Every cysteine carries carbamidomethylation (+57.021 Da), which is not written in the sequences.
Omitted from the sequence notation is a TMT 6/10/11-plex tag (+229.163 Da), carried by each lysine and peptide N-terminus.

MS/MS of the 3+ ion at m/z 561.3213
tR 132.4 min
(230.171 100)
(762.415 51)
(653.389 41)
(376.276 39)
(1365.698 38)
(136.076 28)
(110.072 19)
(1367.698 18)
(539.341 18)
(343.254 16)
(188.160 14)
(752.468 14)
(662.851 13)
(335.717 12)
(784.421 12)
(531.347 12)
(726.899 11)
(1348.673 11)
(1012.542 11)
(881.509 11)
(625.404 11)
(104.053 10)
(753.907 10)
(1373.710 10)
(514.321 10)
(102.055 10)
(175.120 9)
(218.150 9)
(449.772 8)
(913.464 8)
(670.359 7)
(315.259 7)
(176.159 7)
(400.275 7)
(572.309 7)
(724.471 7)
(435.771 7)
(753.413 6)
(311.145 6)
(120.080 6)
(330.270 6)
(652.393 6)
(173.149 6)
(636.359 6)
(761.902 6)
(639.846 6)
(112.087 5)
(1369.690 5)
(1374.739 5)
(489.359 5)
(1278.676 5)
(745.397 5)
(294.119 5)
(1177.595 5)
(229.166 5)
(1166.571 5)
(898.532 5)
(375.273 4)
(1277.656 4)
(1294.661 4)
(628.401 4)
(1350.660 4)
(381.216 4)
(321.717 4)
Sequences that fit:
1) LGNRVEMNYK, 99%
PTMs: only the fixed ones
Formula: C68[13C]8H126N18[15N]2O20S
Calculated monoisotopic mass: 1680.9387 Da
Error: +2.0 ppm
Intensity explained: 51%
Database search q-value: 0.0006
Source protein: Phosphorylated adapter RNA export protein (Phax, Q9JJT9)
Protein positions: 198-207
Organism: Mus musculus
Neutral mass: 1680.942 Da
Peak labels:
(230.171 100) "whole tag"
(762.415 51) "?"
(653.389 41) "y3"
(376.276 39) "y1"
(1365.698 38) "?"
(136.076 28) "Y immonium"
(110.072 19) "?"
(1367.698 18) "?"
(539.341 18) "y2"
(343.254 16) "b1"
(188.160 14) "?"
(752.468 14) "b5-NH3"
(662.851 13) "?"
(335.717 12) "b4^2"
(784.421 12) "y4"
(531.347 12) "?"
(726.899 11) "?"
(1348.673 11) "?"
(1012.542 11) "y6"
(881.509 11) "b6-NH3"
(625.404 11) "?"
(104.053 10) "M immonium"
(753.907 10) "?"
(1373.710 10) "?"
(514.321 10) "b3"
(102.055 10) "E immonium"
(175.120 9) "?"
(218.150 9) "?"
(449.772 8) "b6^2"
(913.464 8) "y5"
(670.359 7) "y9^2"
(315.259 7) "a1"
(176.159 7) "?"
(400.275 7) "b2"
(572.309 7) "b8^2"
(724.471 7) "?"
(435.771 7) "?"
(753.413 6) "?"
(311.145 6) "?"
(120.080 6) "?"
(330.270 6) "?"
(652.393 6) "?"
(173.149 6) "?"
(636.359 6) "y3-NH3"
(761.902 6) "?"
(639.846 6) "?"
(112.087 5) "R-NH3 immonium"
(1369.690 5) "?"
(1374.739 5) "?"
(489.359 5) "?"
(1278.676 5) "?"
(745.397 5) "?"
(294.119 5) "?"
(1177.595 5) "?"
(229.166 5) "?"
(1166.571 5) "?"
(898.532 5) "b6"
(375.273 4) "?"
(1277.656 4) "?"
(1294.661 4) "?"
(628.401 4) "?"
(1350.660 4) "?"
(381.216 4) "?"
(321.717 4) "?"

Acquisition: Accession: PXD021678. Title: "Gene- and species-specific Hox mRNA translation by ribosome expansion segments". Species: Mus musculus. The sample: strain: C3H/10T1/2; material: cell lysate; extract: 4xS1m aptamer RNA pulldown, RNase A eluate. Proteins were cut into peptides with trypsin. Acquisition details: instrument LTQ Orbitrap Elite, fragmentation HCD.